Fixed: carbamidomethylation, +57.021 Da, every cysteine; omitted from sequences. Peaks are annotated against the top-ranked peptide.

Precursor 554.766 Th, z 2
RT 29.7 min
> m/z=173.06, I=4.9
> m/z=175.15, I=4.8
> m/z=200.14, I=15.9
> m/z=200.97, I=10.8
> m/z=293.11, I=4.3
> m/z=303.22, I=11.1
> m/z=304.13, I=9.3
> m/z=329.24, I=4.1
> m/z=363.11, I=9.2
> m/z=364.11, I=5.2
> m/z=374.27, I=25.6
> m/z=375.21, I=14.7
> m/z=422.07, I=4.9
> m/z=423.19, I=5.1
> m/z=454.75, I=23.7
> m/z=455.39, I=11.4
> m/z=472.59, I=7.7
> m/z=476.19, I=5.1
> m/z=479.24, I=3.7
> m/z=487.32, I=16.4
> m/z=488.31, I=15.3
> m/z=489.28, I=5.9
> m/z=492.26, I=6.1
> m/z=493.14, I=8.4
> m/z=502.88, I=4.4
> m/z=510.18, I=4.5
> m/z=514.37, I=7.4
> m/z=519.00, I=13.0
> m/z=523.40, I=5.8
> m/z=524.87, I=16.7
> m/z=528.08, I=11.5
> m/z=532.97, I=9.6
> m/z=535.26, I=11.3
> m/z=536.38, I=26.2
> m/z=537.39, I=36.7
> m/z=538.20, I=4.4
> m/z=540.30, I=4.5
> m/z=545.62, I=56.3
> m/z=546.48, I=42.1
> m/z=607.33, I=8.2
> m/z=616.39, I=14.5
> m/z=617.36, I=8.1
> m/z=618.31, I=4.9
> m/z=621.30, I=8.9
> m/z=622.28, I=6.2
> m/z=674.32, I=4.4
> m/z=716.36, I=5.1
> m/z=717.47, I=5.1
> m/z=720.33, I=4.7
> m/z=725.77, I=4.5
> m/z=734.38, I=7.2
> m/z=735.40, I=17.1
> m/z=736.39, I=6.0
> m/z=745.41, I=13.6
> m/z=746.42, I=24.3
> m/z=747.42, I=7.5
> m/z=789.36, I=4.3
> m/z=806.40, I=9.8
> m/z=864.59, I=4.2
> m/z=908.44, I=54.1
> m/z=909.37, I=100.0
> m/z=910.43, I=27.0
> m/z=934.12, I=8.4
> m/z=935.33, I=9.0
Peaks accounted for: 363.11 = y3, 734.38 = y7, 746.42 = b8, 716.36 = y7-H2O, 545.62 = parent-H2O++, 747.42 = b8 13C
Possible sequences:
- SSEAGISNTSR (55%)
- anything else (45%)
Observed mass: 1107.517 Da

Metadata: Source species: Canis lupus familiaris. Sample details: treatment: GST-galectin 8 pull-down; extract: apical biotinylation and two-step affinity purification. The peptides come from proteins digested with trypsin. MS/MS on LTQ Orbitrap Elite, fragmentation by CID. Fragment tolerance: 0.5 m/z.